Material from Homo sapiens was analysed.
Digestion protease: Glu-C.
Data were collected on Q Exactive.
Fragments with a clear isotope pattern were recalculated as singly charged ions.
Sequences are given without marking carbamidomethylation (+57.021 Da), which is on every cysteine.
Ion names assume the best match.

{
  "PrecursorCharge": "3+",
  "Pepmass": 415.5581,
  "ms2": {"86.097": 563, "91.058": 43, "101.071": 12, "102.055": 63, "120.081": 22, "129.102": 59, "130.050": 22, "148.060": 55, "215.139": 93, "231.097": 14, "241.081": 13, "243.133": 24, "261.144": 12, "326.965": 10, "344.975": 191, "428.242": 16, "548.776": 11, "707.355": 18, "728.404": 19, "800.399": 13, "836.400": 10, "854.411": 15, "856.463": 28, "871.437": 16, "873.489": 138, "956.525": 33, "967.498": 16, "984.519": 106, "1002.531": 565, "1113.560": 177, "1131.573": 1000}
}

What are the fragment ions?
y(1) +E 148.060
y(2) +L 261.144
y(7) 873.489
y(8) +E 1002.531
y(9) +E 1131.573
b(2) +LE 243.133
b(8) 984.519
y(1)-H2O 130.050
y(6)-NH3 728.404
y(7)-NH3 856.463
y(7)-H2O++ 428.242
y(9)-H2O 1113.560
b(8)-NH3 967.498
a(2) 215.139
a(8) 956.525
imm. L/I 86.097
imm. Q 101.071
imm. E 102.055

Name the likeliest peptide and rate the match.
- LEEQTRRALE, probability 0.99